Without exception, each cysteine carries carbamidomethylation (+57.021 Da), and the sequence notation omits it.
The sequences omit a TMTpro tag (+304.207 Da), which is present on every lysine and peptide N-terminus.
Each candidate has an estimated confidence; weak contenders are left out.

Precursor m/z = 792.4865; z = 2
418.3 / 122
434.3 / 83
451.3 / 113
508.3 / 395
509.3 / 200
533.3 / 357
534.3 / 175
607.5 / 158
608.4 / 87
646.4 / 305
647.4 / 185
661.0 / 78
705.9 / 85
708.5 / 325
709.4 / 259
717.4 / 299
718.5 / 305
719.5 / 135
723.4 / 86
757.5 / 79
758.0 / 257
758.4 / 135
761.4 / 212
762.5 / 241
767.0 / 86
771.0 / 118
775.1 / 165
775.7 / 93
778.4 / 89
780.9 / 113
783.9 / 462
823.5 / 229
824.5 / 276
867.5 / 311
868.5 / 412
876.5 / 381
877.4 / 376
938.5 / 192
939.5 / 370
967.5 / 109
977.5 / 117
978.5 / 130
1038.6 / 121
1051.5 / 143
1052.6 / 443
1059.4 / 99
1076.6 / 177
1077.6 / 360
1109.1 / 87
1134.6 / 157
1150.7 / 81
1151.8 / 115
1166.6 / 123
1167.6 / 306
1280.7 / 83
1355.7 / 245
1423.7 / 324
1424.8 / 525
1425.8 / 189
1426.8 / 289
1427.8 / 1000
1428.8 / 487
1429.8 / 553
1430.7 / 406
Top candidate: ELVAPYVGK (strong) / EVLAPYVGK (very weak)
The peaks leave doubt about the order of one residue pair.
Mods: only the fixed ones; Protein match: Aminopeptidase N (KY5_2765, A0A291Q8I6); Location: 772-780; Species: Streptomyces formicae; Observed mass: 1582.958 Da; Stretches of unproven order: L2-V3, P5-Y6
Ion assignments, taking the likeliest candidate:
y1	451.3
y2	508.3
y3	607.5
b3	646.4
b4	717.4
y5	867.5
y6	938.5
b6	977.5
b7	1076.6
y8	1150.7

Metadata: Taxonomy: Streptomyces formicae. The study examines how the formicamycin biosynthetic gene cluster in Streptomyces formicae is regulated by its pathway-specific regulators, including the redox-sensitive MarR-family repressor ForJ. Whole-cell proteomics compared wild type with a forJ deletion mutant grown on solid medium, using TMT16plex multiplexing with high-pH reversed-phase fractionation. Sample conditions: material: whole-cell biomass; medium: SFM agar; time: 5 days growth. The peptides come from proteins digested with trypsin. MS/MS on Orbitrap Eclipse, fragmentation by CID. Fragment masses are of low resolution, good to about 0.5 m/z.